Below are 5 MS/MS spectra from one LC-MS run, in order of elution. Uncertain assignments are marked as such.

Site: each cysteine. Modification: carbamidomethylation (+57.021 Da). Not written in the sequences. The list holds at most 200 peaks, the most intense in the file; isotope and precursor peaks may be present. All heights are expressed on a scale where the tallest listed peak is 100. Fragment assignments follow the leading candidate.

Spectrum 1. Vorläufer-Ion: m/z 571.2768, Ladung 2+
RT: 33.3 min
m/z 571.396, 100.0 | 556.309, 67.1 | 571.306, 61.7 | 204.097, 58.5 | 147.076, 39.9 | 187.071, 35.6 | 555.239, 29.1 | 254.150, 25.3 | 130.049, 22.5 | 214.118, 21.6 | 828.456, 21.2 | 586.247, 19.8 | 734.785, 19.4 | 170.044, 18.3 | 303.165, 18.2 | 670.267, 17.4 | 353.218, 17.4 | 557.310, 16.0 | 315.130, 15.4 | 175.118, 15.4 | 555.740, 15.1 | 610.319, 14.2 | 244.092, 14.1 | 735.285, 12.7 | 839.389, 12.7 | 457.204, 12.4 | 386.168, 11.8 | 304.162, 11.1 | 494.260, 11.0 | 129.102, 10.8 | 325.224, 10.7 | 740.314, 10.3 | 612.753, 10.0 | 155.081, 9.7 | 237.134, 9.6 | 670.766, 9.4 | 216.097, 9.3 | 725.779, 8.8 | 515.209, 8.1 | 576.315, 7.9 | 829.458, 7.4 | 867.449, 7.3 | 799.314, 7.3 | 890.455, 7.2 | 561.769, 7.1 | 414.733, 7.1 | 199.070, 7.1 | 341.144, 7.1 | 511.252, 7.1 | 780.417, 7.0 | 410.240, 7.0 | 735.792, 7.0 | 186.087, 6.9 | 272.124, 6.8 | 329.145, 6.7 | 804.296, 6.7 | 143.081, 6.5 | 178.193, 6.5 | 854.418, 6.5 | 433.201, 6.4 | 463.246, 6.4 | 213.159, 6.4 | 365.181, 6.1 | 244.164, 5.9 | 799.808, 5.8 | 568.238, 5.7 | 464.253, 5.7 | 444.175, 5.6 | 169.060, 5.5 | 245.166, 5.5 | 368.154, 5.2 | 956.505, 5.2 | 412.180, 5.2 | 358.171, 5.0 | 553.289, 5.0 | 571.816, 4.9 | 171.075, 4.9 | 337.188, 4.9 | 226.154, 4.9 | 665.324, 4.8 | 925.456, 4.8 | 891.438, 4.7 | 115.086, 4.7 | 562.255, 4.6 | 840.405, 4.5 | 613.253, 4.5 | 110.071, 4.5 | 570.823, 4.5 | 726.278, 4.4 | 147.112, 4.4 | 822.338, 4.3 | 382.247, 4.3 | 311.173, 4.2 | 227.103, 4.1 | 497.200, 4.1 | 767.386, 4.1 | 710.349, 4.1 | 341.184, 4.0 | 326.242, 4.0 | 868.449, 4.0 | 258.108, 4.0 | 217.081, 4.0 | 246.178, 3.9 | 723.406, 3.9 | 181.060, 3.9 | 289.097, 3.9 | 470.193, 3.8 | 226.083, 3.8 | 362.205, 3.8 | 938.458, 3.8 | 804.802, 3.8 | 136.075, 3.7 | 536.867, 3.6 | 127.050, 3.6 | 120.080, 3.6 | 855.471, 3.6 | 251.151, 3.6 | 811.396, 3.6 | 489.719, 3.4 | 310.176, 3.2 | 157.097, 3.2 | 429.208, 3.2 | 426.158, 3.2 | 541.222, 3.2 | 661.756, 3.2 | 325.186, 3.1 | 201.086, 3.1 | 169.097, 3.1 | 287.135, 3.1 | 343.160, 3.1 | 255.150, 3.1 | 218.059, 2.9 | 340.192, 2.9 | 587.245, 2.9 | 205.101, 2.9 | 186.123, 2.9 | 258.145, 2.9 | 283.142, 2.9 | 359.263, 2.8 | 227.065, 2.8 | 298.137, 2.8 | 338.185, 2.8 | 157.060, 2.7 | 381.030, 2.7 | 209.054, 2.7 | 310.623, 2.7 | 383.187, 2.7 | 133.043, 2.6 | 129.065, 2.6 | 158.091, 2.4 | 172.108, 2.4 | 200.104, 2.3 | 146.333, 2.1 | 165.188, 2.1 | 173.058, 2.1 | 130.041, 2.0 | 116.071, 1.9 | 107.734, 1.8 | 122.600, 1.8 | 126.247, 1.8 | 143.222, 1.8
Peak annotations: none
Matches: unidentified

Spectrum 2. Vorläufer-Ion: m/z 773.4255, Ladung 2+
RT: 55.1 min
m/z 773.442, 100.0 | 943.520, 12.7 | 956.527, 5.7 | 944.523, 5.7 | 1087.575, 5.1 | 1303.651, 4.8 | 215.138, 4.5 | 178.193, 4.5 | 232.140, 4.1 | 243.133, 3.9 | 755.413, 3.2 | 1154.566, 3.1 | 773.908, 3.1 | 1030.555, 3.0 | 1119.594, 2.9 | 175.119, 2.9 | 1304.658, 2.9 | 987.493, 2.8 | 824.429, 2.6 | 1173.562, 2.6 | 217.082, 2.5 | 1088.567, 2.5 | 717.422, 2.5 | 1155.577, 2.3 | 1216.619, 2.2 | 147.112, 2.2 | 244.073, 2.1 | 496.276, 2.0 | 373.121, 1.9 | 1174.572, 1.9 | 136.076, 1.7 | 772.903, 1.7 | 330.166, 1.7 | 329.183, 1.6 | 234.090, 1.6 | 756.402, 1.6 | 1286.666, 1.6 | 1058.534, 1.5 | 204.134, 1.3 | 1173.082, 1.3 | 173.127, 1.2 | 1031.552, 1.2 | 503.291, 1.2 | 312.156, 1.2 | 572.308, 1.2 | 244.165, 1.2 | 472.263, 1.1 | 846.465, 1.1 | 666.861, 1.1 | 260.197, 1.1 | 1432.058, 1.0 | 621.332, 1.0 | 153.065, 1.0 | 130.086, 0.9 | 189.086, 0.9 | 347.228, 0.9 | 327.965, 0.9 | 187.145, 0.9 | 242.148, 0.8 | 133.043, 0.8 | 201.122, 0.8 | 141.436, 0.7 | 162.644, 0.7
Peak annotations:
y1-NH3: 130.086
immonium Y: 136.076
y1: 147.112
y2: 260.197
b7: 824.429
b8: 987.493
b9: 1173.562
b9 isotope: 1174.572
b10: 1286.666
Matches: {"SYKNLAFYWILK": "65%"}
Another precursor seems to contribute: LESEGSPETLTNLR, 2+, precursor 773.39. Ions: y1 175.119, b2 243.133, b3 330.166, y4 503.291, y6 717.422, y7 846.465, y8 943.520, y9 1030.555, y10 1087.575, y11 1216.619, y12 1303.651

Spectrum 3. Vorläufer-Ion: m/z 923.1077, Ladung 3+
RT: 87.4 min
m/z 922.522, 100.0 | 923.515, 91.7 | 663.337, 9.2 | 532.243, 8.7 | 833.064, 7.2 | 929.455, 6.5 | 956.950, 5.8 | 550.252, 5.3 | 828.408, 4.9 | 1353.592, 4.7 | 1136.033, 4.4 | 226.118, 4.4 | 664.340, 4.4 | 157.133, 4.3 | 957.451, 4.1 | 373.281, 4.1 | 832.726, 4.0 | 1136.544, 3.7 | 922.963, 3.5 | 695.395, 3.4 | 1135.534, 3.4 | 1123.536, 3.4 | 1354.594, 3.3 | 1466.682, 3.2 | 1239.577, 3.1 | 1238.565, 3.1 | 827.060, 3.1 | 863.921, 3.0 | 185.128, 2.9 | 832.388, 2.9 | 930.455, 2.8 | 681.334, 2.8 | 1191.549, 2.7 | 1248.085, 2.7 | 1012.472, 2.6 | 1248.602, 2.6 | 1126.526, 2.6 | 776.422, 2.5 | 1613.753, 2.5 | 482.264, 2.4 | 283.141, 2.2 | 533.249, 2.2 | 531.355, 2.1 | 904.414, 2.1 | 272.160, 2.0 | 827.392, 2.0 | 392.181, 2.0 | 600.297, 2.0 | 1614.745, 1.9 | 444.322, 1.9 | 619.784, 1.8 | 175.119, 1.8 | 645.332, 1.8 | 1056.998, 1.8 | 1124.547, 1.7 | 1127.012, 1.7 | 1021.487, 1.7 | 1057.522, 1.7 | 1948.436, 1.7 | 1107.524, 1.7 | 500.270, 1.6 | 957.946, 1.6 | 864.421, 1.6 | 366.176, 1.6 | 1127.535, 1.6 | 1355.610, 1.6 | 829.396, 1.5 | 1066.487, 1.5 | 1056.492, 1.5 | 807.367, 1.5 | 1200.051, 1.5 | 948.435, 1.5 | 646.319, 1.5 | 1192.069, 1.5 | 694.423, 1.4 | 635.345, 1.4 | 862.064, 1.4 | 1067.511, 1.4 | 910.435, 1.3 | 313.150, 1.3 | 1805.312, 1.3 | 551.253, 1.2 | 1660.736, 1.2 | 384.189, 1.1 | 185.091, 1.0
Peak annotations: none
Matches: not identified

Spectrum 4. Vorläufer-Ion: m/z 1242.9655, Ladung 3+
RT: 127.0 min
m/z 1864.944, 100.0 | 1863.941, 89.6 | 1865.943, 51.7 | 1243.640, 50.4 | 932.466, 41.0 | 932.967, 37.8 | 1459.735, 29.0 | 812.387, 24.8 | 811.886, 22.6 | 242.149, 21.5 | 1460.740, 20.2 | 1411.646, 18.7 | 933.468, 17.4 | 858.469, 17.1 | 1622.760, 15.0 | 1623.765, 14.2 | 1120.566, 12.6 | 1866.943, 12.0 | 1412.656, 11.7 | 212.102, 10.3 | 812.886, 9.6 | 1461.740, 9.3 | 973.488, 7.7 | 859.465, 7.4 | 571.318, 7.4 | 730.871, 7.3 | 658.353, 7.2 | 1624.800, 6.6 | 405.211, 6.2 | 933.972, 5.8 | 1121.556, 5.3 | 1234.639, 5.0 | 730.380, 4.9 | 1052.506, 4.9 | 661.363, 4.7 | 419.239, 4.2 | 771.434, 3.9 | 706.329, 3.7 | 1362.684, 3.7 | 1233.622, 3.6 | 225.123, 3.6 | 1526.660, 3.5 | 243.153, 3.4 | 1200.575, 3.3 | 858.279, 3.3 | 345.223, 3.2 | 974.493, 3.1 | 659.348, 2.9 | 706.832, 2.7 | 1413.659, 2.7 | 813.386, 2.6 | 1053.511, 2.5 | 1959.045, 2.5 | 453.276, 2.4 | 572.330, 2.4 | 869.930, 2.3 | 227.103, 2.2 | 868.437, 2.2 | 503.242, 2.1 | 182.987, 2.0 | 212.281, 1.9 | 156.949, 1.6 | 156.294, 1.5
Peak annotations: none
Matches: none found

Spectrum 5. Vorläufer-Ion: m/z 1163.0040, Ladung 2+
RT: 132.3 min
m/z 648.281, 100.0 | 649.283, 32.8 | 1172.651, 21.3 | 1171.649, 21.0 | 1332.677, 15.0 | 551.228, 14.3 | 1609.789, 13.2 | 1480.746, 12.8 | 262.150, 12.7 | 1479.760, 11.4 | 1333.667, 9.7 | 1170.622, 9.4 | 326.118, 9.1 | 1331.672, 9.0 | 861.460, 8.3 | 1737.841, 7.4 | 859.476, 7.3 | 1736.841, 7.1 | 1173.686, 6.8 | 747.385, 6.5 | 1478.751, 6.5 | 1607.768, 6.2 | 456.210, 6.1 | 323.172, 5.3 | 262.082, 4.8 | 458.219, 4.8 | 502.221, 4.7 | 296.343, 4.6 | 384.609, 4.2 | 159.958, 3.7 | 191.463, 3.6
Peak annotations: none
Matches: not identified

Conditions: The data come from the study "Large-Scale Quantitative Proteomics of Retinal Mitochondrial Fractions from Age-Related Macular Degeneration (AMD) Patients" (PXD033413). Sample from Homo sapiens. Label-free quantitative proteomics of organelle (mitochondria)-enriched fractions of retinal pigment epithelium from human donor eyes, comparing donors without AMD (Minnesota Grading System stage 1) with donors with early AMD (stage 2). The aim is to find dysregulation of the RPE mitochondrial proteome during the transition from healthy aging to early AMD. Recorded for this sample: material: retinal pigment epithelium, organelle-enriched fraction; clinical group: early AMD (Minnesota Grading System stage 2). enzyme=trypsin. Which instrument? Orbitrap Fusion Lumos.